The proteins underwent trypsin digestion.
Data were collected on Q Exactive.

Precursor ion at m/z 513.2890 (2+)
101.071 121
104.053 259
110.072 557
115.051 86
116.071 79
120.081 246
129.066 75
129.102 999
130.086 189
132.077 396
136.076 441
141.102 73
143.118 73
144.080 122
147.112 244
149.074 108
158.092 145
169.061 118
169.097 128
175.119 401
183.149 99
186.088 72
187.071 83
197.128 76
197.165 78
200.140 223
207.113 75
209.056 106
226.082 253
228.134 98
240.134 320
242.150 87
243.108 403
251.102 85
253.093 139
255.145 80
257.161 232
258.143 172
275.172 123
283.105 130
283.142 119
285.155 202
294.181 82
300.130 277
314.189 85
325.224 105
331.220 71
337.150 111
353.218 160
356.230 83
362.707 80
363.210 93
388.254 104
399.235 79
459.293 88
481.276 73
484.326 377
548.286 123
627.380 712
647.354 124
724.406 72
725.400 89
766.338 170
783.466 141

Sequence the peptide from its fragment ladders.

Precursor neutral mass is 1024.563 Da (m/z 513.2890, charge state 2+).

y ladder from the C-terminus, baseline water + proton = 19.018:
y1 147.112: +128.094 = K
y2 275.172: +128.060 = Q
y3 388.254: +113.082 = L/I
y4 459.293: +71.039 = A
y6 627.380: +168.087 = a gap, perhaps A + P
y 783.466: +156.086 = a gap, perhaps R, or G + V
Whole peptide (MH+) minus the last y ion: 242.10 = a gap, perhaps N + Q

b series, N-terminal end first, starting from the mass of a proton (1.007):
b2 243.108: +242.101 = a gap, perhaps N + Q
b3 300.130: +57.022 = G

Joining the ladders at b 300.130 and y 627.380: 99.07 = V

Partial sequence: (242.101 Da)GV(168.087 Da)ALQK. Each L may be isoleucine.

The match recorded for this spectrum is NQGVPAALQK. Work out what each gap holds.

242.101: NQ, 242.102 by calculation
168.087: PA, 168.090 by calculation
Whole peptide: calculated 1024.567 Da, measured 1024.563.

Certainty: 0.99
Ion assignments:
mz,ion
129.102,y(1)-H2O
627.380,y(6)
243.108,b(2)
240.134,internal-PAA
300.130,b(3)
226.082,b(2)-NH3
147.112,y(1)
257.161,y(2)-H2O
285.155,internal-QGV
130.086,y(1)-NH3
258.143,y(2)-NH3
353.218,internal-PAAL
783.466,y(8)
283.105,b(3)-NH3
275.172,y(2)
101.071,immonium Q
388.254,y(3)
459.293,y(4)
314.189,y(6)++
481.276,internal-PAALQ